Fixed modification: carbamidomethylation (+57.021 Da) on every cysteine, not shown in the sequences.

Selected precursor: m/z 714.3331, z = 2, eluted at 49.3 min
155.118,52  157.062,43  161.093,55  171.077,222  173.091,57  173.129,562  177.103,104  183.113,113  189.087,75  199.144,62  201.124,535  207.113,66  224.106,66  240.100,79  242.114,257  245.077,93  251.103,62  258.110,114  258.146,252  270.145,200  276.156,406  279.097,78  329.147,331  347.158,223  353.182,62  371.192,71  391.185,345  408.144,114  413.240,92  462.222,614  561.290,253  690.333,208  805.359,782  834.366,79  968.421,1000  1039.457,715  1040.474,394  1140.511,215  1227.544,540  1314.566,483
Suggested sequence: ISSTAYDEVADEK, confident, 99%
PTMs: none | Elemental formula: C60H94N14O26 | Monoisotopic mass: 1426.6464 Da | Precursor error: +3.7 ppm | Explained intensity: 82% | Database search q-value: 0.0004 | Measured neutral mass: 1426.652 Da | Order not fixed by the main ion series: E12-K13
Explained peaks:
276.156  y2
391.185  y3
462.222  y4
561.290  y5
690.333  y6
805.359  y7
968.421  y8
1039.457  y9
1140.511  y10
1227.544  y11
1314.566  y12
201.124  b2
258.146  y2-H2O
183.113  b2-H2O
270.145  b3-H2O
371.192  b4-H2O
173.129  a2
161.093  internal-ST-CO
171.077  internal-ST-H2O
173.091  internal-TA
189.087  internal-ST
245.077  internal-DE
251.103  internal-YD-CO
279.097  internal-YD
347.158  internal-SSTA
408.144  internal-YDE

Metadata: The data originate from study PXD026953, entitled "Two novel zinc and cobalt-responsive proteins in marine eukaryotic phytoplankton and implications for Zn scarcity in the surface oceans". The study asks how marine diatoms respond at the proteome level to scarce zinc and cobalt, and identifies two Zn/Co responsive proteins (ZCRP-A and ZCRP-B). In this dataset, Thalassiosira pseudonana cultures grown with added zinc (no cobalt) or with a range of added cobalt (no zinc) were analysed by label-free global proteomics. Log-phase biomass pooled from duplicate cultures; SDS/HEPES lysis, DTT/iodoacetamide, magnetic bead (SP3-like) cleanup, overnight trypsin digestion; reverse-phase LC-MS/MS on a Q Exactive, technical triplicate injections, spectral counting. The sample: organism: Thalassiosira pseudonana; strain: CCMP1335; material: whole cells; treatment: cobalt added (no zinc); time: log phase; medium: EDTA-buffered trace metal seawater medium. Digestion: trypsin. What were the spectra measured on? Q Exactive.